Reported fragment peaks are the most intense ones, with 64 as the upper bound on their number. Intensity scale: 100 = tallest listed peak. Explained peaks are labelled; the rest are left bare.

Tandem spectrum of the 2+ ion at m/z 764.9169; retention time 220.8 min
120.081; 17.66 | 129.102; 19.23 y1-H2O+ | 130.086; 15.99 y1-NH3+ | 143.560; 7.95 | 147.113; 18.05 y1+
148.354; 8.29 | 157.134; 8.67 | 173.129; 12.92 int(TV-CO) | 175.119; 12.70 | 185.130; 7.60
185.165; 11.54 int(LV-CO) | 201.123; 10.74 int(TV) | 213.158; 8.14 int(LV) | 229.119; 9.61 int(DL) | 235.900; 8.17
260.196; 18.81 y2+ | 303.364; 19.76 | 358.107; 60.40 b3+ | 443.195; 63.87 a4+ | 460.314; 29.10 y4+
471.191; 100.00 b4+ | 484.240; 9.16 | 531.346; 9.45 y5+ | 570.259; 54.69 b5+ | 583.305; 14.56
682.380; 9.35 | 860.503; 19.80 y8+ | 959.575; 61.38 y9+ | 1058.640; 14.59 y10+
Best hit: C[Pyro-carbamidomethyl]VDLVVSELATVIK, moderate, 70%

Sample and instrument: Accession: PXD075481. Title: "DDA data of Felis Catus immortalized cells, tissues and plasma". The origin of the sample is Felis catus. Proteolysis: trypsin. These are HCD spectra acquired on Q Exactive HF.